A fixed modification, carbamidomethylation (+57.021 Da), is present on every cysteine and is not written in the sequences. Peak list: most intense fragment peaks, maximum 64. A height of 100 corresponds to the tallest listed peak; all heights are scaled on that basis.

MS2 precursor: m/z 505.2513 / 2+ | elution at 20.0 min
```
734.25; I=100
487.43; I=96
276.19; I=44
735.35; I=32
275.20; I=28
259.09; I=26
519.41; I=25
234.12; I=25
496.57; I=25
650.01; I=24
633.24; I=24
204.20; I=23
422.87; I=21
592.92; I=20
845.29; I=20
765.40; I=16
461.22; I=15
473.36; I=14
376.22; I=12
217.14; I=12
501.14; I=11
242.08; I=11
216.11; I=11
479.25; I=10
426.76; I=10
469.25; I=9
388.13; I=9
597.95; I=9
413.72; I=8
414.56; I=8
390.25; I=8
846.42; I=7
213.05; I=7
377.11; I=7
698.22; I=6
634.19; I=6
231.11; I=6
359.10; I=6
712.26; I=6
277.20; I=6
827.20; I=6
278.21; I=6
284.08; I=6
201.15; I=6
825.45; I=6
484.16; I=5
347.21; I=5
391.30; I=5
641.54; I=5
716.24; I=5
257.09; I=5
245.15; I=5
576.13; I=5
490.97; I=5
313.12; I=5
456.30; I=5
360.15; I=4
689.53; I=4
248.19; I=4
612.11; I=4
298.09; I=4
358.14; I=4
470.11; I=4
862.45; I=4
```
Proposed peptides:
- FQTGDNISK [99%]
Mods: none | Formula: C43H68N12O16 | Mass error: +0.4 ppm | Intensity explained: 40% | Backbone bonds with an ion: 6 of 8 | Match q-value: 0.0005 | Protein match: Molybdopterin molybdenumtransferase (moeA, O31703) | Residues: 138-146 | Precursor neutral mass: 1008.488 Da
Labelled peaks: 234.12 is y2 | 347.21 is y3 | 461.22 is y4 | 231.11 is y4++ | 633.24 is y6 | 734.25 is y7 | 862.45 is y8 | 276.19 is b2 | 377.11 is b3 | 216.11 is y2-H2O | 217.14 is y2-NH3 | 716.24 is y7-H2O | 259.09 is b2-NH3 | 359.10 is b3-H2O | 845.29 is b8-H2O | 248.19 is a2 | 634.19 is y6 13C | 735.35 is y7 13C

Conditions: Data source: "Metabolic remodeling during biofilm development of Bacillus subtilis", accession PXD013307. The sample comes from Bacillus subtilis subsp. subtilis NCIB 3610 = ATCC 6051 = DSM 10. The sample: strain: NCIB 3610; material: pellicle biofilm cells; time: 32 h. Peptides were produced with trypsin as the protease. MS2 fragmentation method: HCD. Fragment m/z values are accurate only to about 0.5.